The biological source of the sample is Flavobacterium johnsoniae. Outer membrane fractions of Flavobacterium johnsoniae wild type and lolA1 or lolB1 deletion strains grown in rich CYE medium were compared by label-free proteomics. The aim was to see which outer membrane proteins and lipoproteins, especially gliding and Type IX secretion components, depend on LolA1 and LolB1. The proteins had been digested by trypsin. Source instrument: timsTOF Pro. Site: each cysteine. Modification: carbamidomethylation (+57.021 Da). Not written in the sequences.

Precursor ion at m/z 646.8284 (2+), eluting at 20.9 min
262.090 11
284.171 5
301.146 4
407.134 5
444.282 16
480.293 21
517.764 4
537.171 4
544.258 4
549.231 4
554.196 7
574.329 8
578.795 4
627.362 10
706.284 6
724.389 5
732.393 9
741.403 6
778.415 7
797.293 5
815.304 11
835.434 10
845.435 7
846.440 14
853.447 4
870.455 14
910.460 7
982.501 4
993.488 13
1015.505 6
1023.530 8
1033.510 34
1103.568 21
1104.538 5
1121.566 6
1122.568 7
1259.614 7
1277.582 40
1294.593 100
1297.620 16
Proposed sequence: TAQFNSAEPISK 90%
Formula: C56H89N15O20
Calculated monoisotopic mass: 1291.6408 Da
Share of listed intensity explained: 6%
Backbone bonds with an ion: 3 of 11
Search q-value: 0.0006
Source protein: CarboxypepD_reg-like domain-containing protein (SAMN05444388_103111, A0A1M5KKC6)
Organism: Flavobacterium johnsoniae
Measured neutral mass: 1291.642 Da
Residues whose order the peaks leave open: T1-Q3, N5-E8, P9-K12
Interpreted peaks:
| m/z | ion |
|---|---|
| 444.282 | y(4) |
| 845.435 | y(8) |
| 544.258 | b(5)-H2O |
| 301.146 | b(3) |